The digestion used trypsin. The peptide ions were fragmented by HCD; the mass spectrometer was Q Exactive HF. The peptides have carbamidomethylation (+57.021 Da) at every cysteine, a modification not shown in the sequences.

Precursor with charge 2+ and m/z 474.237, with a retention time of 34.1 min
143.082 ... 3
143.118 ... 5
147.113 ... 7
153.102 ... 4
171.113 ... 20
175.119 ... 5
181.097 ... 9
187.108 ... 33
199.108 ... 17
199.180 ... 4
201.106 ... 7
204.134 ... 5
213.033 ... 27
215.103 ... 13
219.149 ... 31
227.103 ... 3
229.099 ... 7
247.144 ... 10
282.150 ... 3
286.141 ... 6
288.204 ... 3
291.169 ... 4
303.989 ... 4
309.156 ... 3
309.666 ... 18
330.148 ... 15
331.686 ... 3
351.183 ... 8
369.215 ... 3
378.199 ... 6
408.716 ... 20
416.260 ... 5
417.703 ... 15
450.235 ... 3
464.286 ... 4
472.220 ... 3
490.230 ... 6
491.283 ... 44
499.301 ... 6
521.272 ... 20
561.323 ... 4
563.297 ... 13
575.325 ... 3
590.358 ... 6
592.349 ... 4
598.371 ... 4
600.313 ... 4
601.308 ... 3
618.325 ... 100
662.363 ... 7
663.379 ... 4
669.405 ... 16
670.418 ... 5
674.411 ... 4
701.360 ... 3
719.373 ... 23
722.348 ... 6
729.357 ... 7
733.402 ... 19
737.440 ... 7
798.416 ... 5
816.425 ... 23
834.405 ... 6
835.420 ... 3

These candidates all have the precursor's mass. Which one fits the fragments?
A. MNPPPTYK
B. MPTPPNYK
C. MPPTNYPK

Final answer: B, MPTPPNYK.

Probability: 0.99
Interpreted peaks: y5 618.325, y7 816.425, y6 719.373, y4 521.272, y7^2 408.716, y5^2 309.666, b3 330.148, y6-H2O^2 351.183, y1 147.113, a2 201.106, b2 229.099, y7-H2O 798.416, y6-H2O 701.360, internal-PPN 309.156, internal-PPNY 472.220